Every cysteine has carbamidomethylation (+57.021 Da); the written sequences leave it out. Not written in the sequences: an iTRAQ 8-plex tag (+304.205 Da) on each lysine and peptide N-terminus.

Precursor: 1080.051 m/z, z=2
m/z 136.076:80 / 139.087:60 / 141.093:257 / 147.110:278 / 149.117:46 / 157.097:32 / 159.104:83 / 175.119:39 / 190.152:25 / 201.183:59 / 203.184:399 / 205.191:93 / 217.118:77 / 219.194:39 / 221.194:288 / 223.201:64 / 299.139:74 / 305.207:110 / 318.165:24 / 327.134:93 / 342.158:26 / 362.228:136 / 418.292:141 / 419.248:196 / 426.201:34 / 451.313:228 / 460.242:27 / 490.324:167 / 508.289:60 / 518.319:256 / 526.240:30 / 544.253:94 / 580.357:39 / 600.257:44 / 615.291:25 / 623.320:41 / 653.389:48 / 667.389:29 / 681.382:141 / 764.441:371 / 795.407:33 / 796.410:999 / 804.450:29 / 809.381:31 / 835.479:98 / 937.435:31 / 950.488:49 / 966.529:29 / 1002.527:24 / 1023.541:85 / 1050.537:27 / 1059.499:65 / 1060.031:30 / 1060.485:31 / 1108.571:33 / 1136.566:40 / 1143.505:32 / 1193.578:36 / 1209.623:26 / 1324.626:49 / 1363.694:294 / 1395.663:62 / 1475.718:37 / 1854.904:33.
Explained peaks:
m/z 796.410: b5
m/z 764.441: y4
m/z 1363.694: y10
m/z 518.319: b3
m/z 451.313: y1
m/z 419.248: b2
m/z 490.324: a3
m/z 681.382: b4
m/z 362.228: b1
m/z 835.479: y5
m/z 1023.541: y7
m/z 136.076: imm. Y
m/z 1395.663: b11
m/z 950.488: b7
m/z 1324.626: b10
m/z 653.389: a4
m/z 600.257: internal-PGWGMA
m/z 1136.566: b8
m/z 580.357: y2
m/z 1193.578: b9
m/z 1108.571: a8
m/z 157.097: internal-GV
m/z 667.389: y3
m/z 966.529: y6
m/z 1209.623: y8
Top hit: GGVYDPGWGMAPSEK (confident, 99%)
Mods: only the fixed ones; Formula: C83[13C]14H147N23[15N]2O28S; Cleavages seen: 13 of 14; Observed mass: 2158.087 Da; Termini: one end was not made by the enzyme

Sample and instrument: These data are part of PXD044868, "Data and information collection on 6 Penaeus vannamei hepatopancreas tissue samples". Sample source (organism): Penaeus vannamei. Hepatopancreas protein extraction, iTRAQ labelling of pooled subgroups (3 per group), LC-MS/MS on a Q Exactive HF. Experimental condition: material: hepatopancreas; treatment: white spot syndrome virus infection; time: 12 h post infection. Enzyme: trypsin. Spectra from Q Exactive HF.